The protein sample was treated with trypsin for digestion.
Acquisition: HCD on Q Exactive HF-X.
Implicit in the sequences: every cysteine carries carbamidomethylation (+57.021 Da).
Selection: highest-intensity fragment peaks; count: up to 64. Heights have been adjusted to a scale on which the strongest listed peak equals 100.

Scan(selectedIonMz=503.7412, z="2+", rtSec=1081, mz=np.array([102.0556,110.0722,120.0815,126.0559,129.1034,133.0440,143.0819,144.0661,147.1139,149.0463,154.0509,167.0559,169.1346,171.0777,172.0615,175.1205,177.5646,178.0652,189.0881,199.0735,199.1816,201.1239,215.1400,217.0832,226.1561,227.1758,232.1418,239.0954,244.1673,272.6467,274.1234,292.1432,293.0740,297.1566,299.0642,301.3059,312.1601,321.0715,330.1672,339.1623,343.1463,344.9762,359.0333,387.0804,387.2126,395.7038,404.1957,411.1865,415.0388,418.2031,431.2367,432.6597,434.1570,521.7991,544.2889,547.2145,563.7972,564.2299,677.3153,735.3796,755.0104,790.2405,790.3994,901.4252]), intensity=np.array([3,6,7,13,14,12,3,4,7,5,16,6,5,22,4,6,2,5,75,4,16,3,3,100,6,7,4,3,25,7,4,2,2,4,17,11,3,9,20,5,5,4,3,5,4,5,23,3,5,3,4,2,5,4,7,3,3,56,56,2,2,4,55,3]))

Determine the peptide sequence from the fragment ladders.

From precursor m/z 503.7412 and charge 2+, the neutral mass comes to 1005.468 Da.

y ions: C-terminus first, starting mass water plus a proton (19.018):
y1 147.1139: +128.0961 = K
y2 244.1673: +97.0534 = P
y3 404.1957: +160.0284 = C(+57.02)
y4 564.2299: +160.0342 = C(+57.02)
y5 677.3153: +113.0854 = L/I
y6 790.3994: +113.0841 = L/I
Last y ion to whole peptide (MH+): 216.08 = maybe D + T, or E + S; order not shown

b series, read from the N-terminus, beginning at a proton (1.007):
b2 217.0832: +216.0759 = maybe D + T, or E + S; order not shown
b3 330.1672: +113.0840 = L/I

That gives [216.0759]LLCCPK; these steps do not settle the rest. L stands for leucine or isoleucine, which have the same mass.

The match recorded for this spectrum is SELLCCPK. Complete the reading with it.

216.0759 = SE (calculated 216.075)
Peptide mass: 1005.462 Da (calculated).

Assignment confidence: almost certain
Identified fragments: 102.06 is Imm-E; 129.10 is y1-H2O; 133.04 is Imm-C(cam); 147.11 is y1; 189.09 is a2; 199.07 is b2-H2O; 199.18 is internal LL-CO; 217.08 is b2; 226.16 is y2-H2O; 227.18 is internal LL; 244.17 is y2; 274.12 is internal LC; 293.07 is internal CC-CO; 312.16 is b3-H2O; 321.07 is internal CC; 330.17 is b3; 339.16 is y5²⁺; 395.70 is y6²⁺; 404.20 is y3; 434.16 is internal LCC; 564.23 is y4; 677.32 is y5; 790.40 is y6; 901.43 is y7-H2O